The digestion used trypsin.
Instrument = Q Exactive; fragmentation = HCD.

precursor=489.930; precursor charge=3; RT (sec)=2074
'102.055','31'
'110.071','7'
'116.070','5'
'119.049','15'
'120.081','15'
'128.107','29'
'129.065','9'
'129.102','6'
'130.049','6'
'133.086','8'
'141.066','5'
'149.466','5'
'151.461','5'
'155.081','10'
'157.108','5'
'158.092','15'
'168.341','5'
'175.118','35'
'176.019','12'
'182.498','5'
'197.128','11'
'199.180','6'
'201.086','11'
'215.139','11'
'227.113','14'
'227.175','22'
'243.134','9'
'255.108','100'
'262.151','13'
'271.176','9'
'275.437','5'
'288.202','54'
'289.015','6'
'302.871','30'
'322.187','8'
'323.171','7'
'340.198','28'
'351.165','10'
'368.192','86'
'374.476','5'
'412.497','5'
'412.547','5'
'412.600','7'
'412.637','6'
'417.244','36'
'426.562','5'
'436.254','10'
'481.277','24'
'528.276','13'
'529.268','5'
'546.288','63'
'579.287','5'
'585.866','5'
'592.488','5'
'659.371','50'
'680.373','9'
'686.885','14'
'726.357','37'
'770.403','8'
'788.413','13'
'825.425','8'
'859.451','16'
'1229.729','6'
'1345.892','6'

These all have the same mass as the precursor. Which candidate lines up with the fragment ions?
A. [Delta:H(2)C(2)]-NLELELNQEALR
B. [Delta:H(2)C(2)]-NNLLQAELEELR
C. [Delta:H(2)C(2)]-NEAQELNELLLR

Selected: B, [Delta:H(2)C(2)]-NNLLQAELEELR. Matched fragment ions of the b and y series: 3 for A, 12 for B and 3 for C.

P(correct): 90%
Assignments: imm(E) = 102.055 | b1 = 141.066 | y1-H2O = 157.108 | y1-NH3 = 158.092 | y1 = 175.118 | int(LL-CO) = 199.180 | int(AE) = 201.086 | int(EL-CO) = 215.139 | a2 = 227.113 | int(LL) = 227.175 | int(EL) = 243.134 | b2 = 255.108 | y2-NH3 = 271.176 | y2 = 288.202 | a3 = 340.198 | b3-NH3 = 351.165 | b3 = 368.192 | y3 = 417.244 | b4 = 481.277 | y4-H2O = 528.276 | y4 = 546.288 | y5 = 659.371 | b6 = 680.373 | y6-H2O = 770.403 | y6 = 788.413 | y7 = 859.451